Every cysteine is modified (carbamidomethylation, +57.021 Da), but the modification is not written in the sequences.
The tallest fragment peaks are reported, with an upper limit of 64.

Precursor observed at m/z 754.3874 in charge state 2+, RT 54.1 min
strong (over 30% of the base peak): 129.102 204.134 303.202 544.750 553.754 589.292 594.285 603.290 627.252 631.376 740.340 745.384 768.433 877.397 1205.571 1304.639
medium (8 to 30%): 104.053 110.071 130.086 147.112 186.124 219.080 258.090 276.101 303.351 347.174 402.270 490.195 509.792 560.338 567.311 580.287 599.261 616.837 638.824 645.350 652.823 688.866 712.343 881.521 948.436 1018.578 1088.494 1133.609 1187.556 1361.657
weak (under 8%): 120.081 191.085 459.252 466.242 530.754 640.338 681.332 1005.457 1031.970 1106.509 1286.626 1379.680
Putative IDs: unidentified
Precursor neutral mass: 1506.760 Da

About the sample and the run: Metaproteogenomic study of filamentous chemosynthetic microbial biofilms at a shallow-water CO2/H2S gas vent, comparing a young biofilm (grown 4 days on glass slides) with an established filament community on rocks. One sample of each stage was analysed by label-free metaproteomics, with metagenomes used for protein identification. Conditions of this sample: organism: microbial mat metagenome (Epsilon- and Gammaproteobacteria); material: filamentous microbial biofilm; setting: shallow-water marine gas vent, about 3 m depth; extract: total protein, Laemmli buffer and urea, in-gel trypsin digest; method: label-free nanoLC-MS/MS, C18, Q Exactive HF, data-dependent acquisition. Protease used: trypsin.